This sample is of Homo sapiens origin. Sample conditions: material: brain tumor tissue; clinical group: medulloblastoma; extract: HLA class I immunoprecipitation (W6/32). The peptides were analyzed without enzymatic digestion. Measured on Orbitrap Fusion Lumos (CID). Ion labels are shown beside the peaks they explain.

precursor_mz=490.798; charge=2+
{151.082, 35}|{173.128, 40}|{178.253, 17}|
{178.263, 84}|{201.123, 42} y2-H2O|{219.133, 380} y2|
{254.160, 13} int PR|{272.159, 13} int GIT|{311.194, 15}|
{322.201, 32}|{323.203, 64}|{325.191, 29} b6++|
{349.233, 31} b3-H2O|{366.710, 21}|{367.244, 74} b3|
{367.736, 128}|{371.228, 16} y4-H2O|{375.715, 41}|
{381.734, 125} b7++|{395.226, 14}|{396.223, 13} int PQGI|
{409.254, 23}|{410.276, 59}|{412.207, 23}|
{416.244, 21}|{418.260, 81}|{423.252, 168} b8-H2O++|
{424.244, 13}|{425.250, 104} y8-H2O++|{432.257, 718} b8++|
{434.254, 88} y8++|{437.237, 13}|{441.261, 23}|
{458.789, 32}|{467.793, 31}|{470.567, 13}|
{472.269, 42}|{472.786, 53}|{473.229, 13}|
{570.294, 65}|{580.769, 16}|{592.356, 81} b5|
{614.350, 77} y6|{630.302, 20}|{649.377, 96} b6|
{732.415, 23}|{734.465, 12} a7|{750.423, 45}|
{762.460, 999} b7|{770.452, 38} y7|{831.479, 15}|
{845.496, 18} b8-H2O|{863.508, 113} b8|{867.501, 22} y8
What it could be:
1) LPRPQGITV (high)
Modified residues: none
Chemical formula: C44H77N13O12
Theoretical neutral mass: 979.5815 Da
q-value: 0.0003
Protein match: Proline and serine-rich protein 2 (PROSER2, Q86WR7)
Precursor neutral mass: 979.581 Da
Stretches of unproven order: P4-Q5